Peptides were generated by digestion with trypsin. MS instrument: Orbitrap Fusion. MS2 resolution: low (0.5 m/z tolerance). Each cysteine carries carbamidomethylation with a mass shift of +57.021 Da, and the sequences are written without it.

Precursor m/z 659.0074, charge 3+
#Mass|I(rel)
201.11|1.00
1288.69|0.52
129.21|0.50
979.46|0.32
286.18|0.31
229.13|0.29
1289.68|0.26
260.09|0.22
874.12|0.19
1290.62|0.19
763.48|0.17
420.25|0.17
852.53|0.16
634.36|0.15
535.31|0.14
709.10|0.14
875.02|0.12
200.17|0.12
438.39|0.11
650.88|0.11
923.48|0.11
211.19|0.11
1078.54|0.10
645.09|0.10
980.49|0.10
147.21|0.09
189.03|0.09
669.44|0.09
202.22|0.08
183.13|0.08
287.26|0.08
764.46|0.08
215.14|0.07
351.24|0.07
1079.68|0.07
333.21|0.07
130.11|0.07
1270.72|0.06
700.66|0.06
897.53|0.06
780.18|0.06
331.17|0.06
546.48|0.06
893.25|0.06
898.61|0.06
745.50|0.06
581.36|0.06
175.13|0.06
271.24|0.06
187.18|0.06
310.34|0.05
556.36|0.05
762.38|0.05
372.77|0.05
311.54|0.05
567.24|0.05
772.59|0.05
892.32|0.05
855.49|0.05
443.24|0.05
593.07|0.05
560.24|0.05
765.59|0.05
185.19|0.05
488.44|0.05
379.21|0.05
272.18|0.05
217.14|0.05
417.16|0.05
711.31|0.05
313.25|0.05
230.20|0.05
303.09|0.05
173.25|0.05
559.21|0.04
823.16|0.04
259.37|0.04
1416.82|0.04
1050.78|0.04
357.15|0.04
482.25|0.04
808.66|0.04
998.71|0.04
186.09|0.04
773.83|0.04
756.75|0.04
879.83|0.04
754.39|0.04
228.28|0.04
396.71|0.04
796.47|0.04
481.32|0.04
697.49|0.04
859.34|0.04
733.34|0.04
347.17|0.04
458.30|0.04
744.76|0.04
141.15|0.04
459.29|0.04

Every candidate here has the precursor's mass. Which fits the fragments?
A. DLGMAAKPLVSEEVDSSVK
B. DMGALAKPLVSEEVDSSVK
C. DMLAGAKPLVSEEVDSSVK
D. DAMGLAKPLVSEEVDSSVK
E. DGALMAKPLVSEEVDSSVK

DLGMAAKPLVSEEVDSSVK, choice A. The number of matched b and y ions is 22 for A, 17 for B, 19 for C, 18 for D and 19 for E.

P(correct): 99%
Annotated peaks: y_1 +K at 147.21, y_3 +SV at 333.21, y_4 +S at 420.25, y_5 +D at 535.31, y_6 +V at 634.36, y_7 +E at 763.48, y_9 +SE at 979.46, y_10 +V at 1078.54, y_12 +PL at 1288.69, y_12^2+ at 645.09, y_13 +K at 1416.82, y_13^2+ at 709.10, y_17^2+ at 874.12, b_2 +DL at 229.13, b_3 +G at 286.18, b_4 +M at 417.16, b_6 +AA at 559.21, b_9 +KPL at 897.53, y_1-18 at 129.21, y_12-18 at 1270.72, b_7-18 at 669.44, a_2 at 201.11, y_7 isotope at 764.46, y_9 isotope at 980.49, y_10 isotope at 1079.68, y_12 isotope at 1289.68